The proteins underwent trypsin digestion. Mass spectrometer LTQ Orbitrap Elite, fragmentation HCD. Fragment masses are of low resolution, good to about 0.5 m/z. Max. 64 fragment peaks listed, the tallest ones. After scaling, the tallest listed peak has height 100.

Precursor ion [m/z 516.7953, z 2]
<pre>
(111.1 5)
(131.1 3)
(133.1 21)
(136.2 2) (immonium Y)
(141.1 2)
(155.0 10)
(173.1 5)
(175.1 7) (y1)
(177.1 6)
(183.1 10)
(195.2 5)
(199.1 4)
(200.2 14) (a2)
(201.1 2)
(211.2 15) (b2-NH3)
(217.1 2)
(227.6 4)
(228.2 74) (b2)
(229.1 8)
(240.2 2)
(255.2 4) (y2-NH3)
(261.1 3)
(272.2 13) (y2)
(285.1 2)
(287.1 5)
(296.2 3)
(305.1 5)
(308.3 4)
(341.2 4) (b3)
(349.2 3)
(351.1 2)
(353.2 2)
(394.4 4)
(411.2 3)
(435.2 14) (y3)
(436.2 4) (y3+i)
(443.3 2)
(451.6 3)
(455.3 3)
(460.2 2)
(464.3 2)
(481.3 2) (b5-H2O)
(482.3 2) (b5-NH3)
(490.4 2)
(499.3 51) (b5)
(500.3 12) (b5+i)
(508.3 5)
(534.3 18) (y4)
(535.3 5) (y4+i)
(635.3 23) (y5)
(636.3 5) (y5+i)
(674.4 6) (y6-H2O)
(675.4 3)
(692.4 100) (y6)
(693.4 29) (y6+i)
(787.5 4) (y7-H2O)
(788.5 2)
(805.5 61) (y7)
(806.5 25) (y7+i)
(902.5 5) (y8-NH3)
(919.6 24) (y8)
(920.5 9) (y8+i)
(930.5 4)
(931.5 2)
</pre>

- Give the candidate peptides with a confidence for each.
  1. INIGTVYPR: 99%

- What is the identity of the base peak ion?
  Peak m/z 692.4 -> y6: the last 6 residues (GTVYPR), charge 1+.

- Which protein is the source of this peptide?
  Cell shape-determining protein MreB (mreB, B8I068, Ruminiclostridium cellulolyticum), residues 209 to 217.